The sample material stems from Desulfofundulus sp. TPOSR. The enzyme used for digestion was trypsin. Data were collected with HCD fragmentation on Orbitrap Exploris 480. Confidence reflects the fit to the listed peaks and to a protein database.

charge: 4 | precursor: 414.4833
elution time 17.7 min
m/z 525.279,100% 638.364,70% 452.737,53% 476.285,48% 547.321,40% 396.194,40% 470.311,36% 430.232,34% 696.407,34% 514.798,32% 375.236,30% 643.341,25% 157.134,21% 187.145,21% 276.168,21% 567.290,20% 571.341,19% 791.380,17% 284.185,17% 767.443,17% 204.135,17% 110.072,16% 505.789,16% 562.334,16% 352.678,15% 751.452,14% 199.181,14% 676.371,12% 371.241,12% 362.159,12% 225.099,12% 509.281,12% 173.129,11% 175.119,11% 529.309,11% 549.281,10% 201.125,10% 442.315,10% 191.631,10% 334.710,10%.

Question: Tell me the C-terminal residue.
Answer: It is lysine (K).

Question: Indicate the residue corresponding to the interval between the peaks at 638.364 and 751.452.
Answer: The match is leucine or isoleucine (L/I): gap 113.088, residue mass 113.084.

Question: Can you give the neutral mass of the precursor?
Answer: 1653.904 Da, found by subtracting 1.00728 from the m/z and multiplying the difference by 4.

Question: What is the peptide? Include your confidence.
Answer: GRPVDLIISHHPEGK - 99%

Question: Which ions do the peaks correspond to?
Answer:
204.135	y2
430.232	y4
567.290	y5
352.678	y6 2+
791.380	y7
396.194	y7 2+
452.737	y8 2+
509.281	y9 2+
525.279	b5
638.364	b6
751.452	b7
476.285	b9 2+
549.281	y5-H2O
173.129	IS-CO internal
201.125	IS internal
225.099	SH internal
362.159	SHH internal
110.072	Imm-H
Another precursor seems to contribute: TLRVPEATVTR (3+), giving y1 175.119, y2 276.168, b3 371.241, y3 375.236, b4 470.311, y5 547.321, b6 696.407, b7 767.443